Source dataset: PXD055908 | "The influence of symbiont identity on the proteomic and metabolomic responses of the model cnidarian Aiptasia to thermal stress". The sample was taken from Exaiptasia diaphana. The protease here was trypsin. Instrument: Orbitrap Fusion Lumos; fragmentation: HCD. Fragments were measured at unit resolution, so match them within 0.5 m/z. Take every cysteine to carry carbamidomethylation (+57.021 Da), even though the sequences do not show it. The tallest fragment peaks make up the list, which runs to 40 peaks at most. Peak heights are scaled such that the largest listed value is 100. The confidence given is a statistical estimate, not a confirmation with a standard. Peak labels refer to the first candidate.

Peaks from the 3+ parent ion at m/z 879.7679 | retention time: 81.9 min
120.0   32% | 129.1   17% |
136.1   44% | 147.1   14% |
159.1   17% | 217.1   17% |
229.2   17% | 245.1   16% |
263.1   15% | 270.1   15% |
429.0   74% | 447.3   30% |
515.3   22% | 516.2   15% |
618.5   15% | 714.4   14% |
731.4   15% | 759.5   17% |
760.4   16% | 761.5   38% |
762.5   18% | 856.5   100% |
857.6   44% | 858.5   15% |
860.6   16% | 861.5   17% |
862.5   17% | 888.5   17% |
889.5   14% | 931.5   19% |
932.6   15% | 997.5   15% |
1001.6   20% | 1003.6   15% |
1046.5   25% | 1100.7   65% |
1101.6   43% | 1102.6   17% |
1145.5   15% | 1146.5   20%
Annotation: y1 +K (147.1), y5 (515.3), y7 +PF (759.5), y8 +P (856.5), y8^2 (429.0), y9 +F (1003.6), y10 +P (1100.7), b7 (731.4), b9 +AE (931.5), b10 +D (1046.5), b11 +V (1145.5), y1-H2O (129.1), y19-H2O^2 (1001.6), b3-H2O (270.1), a2 (159.1), Imm-F (120.0), Imm-Y (136.1), y8 iso1 (857.6), y10 iso1 (1101.6)
Proposed sequence: DATGCILAEDVYSAAPFPPFPASIK (confidence 0.90)
Modifications: only the fixed ones
Elemental formula: C121H181N27O37S
Mass error: -0.5 ppm
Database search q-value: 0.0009
Species: Exaiptasia diaphana
Precursor neutral mass: 2636.282 Da
Order taken from the database: D1-L7, A8-E9, Y12-A15, P19-F20, P21-I24